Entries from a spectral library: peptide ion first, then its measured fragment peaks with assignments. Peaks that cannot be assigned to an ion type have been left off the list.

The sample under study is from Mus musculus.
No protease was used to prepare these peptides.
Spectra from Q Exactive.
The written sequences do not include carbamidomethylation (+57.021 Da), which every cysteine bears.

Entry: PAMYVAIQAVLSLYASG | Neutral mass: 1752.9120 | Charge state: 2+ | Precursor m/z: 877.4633
       Ion m/z norm. int. (%)          label
============================================
       101.071           12.3     Q immonium
       136.076           26.2     Y immonium
       169.096           17.1             b2
       216.098           79.3         y3-H2O
       299.171           30.9        int QAV
       300.139           41.1             b3
       313.187           21.1        int AIQ
       463.200           18.0             b4
       562.264           28.7             b5
       633.299           78.7             b6
       746.385           29.2             b7
       874.445           58.2             b8
       945.484          100.0             b9
      1044.555           24.4            b10
Reliability: almost certain, 99%